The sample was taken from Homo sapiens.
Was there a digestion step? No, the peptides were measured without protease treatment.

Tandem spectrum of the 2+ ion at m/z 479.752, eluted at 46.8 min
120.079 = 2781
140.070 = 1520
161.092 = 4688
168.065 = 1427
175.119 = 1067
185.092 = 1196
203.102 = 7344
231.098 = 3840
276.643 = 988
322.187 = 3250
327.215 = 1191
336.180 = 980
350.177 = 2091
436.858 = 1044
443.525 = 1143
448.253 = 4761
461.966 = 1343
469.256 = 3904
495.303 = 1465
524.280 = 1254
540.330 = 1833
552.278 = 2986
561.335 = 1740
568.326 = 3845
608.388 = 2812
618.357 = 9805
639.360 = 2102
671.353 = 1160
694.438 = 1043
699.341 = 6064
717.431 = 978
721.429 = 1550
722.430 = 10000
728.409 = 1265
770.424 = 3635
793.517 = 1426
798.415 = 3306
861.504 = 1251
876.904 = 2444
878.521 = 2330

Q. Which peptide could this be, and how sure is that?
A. {"TEALHFVAA": 0.95}

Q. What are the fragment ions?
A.
ion	m/z
y_2	161.092
y_7	728.409
b_2	231.098
b_5	552.278
b_5++	276.643
b_6	699.341
b_6++	350.177
b_7	798.415
a_2	203.102
a_5	524.280
a_6	671.353
a_7	770.424
int. ALH	322.187
int. ALHF	469.256
Imm-F	120.079

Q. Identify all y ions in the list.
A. y2 and y7.

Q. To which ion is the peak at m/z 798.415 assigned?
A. Assignment for m/z 798.415: b_7, i.e. the first 7 residues (TEALHFV), charge 1+.

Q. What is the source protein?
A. Major centromere autoantigen B (CENPB, P07199), residues 362 to 370.